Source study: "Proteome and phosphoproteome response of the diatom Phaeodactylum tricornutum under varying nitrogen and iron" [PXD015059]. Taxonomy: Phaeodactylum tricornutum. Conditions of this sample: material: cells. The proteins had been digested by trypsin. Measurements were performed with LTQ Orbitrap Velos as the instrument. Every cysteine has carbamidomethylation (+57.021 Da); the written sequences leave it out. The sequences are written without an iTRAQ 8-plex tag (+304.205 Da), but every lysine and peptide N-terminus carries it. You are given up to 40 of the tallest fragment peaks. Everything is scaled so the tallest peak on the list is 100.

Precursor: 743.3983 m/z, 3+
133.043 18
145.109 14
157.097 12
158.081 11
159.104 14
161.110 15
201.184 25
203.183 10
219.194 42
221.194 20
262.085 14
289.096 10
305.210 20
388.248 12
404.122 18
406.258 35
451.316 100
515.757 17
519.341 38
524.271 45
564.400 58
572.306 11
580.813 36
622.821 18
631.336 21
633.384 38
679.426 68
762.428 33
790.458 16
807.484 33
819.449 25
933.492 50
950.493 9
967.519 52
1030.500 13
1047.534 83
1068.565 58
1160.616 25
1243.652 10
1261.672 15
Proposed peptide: TINEGNNLTCQDLK (confidence 0.99)
Elemental formula: C79[13C]14H158N26[15N]2O32S
Precursor mass error: +0.1 ppm
Explained intensity: 72%
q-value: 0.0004
From protein: NADH dehydrogenase subunit 11 (nad11-b, F1DGQ3)
Protein's organism: Phaeodactylum tricornutum
Residues whose order the peaks leave open: none
Marked peaks: {"y1+": 451.316, "y2+": 564.400, "y3+": 679.426, "y4+": 807.484, "y5+": 967.519, "y6+": 1068.565, "b1+": 406.258, "b2+": 519.341, "b3+": 633.384, "b4+": 762.428, "b5+": 819.449, "b6+": 933.492, "b7+": 1047.534, "b8+": 1160.616, "b9+": 1261.672, "y4-NH3+": 790.458, "y5-NH3+": 950.493, "b7-NH3+": 1030.500, "b9-H2O+": 1243.652, "int. TC": 262.085, "int. CQ": 289.096, "int. CQD": 404.122, "imm. C(cam)": 133.043, "intact tag": 305.210}